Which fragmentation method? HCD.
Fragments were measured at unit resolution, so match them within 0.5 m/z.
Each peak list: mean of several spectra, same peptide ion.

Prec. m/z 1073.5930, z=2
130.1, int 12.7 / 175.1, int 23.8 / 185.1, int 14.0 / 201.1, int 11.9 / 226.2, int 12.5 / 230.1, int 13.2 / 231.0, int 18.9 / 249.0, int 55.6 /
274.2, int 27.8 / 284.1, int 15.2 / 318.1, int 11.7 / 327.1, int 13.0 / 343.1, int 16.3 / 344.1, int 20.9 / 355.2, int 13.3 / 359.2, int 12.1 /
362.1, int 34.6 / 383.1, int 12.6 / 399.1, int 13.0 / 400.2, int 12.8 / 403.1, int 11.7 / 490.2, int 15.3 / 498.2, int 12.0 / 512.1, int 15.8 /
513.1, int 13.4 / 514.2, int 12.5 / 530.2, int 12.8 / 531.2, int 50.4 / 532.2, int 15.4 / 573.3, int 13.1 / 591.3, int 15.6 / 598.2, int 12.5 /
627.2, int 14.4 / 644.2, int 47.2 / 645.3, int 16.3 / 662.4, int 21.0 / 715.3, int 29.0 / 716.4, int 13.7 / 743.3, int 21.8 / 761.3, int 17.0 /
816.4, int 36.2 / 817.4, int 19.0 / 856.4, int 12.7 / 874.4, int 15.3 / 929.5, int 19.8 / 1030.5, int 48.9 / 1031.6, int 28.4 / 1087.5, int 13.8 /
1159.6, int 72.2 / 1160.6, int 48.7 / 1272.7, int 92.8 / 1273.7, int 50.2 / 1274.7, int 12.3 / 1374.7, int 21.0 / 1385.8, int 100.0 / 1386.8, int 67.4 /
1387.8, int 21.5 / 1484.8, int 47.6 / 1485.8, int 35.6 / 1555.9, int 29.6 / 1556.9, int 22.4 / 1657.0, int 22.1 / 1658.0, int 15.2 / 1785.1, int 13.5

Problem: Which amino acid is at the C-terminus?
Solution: Arginine, symbol R.

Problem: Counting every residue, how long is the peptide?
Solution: 20 residues long.

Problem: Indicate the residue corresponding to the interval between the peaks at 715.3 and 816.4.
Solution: A difference of 101.1 is observed; it matches threonine (T), residue mass 101.0.

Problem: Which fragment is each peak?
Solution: 1385.8 is y13, 1272.7 is y12, 1159.6 is y11, 1386.8 is y13 13C, 249.0 is b2, 531.2 is y5, 1273.7 is y12 13C, 1030.5 is y10, 1160.6 is y11 13C, 1484.8 is y14, 644.2 is y6 or b6-H2O, 816.4 is y8, 1485.8 is y14 13C, 362.1 is b3, 1555.9 is y15, 715.3 is y7, 1031.6 is y10 13C, 274.2 is y2, 175.1 is y1, 1556.9 is y15 13C, 1657.0 is y16, 743.3 is b7-H2O, 662.4 is b6, 344.1 is b3-H2O, 929.5 is y9, 817.4 is y8 13C, 231.0 is b2-H2O, 761.3 is b7, 591.3 is b5, 532.2 is y5 13C, 490.2 is b4, 874.4 is b8, 1658.0 is y16 13C, 627.2 is y6-NH3, 716.4 is y7 13C, 1785.1 is y17, 573.3 is b5-H2O, 856.4 is b8-H2O, 403.1 is y3

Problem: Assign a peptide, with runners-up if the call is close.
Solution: M(+15.99)TIQTAVLIETLTALGAEVR 0.99